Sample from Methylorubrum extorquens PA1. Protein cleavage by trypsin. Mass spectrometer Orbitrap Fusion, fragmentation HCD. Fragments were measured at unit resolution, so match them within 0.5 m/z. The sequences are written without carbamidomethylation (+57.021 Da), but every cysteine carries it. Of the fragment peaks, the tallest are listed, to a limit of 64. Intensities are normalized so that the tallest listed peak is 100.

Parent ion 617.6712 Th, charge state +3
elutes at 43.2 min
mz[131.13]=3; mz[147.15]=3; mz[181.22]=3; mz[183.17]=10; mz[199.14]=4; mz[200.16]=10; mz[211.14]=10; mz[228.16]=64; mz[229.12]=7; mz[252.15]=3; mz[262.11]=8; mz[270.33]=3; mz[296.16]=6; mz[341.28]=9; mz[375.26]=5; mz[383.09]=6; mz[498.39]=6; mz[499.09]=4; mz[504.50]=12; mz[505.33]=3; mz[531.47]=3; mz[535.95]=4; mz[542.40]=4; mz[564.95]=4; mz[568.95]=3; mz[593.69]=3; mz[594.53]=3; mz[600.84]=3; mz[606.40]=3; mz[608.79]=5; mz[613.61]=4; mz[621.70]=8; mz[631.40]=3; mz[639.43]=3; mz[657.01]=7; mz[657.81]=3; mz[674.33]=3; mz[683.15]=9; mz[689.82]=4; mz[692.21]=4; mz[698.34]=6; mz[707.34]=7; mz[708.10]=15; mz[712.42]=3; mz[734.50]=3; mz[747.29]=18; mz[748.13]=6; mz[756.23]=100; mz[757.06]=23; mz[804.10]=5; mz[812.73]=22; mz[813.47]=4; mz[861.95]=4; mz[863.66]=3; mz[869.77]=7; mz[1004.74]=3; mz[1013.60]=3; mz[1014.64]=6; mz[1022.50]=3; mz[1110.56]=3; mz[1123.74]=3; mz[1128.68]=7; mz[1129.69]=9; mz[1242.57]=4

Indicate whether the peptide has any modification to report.
No, there is none to report.

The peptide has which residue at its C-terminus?
Residue: lysine (K).

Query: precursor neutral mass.
It comes to 1849.992 Da, via (m/z − 1.00728) × 3.

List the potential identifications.
LNLPTALDSAHQSKLDK
Confidence: 0.99

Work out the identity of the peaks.
y1 at 147.15 | a2 at 200.16 | b2-NH3 at 211.14 | b2 at 228.16 | y2 at 262.11 | b3 at 341.28 | y3 at 375.26 | y14+++ at 504.50 | y10++ at 564.95 | y11++ at 621.70 | b12++ at 631.40 | y12++ at 657.01 | y13++ at 707.34 | y14-H2O++ or y14-NH3++ at 747.29 | y14++ at 756.23 | y15++ at 812.73 | y16++ at 869.77 | y9 at 1013.60 | y10 at 1128.68

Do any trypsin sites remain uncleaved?
Uncut after K14; total 1.

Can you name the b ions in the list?
b2, b3 and b12.

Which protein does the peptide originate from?
DUF305 domain-containing protein (BK022_13360, A0A1S1P4R1), residues 100 to 116.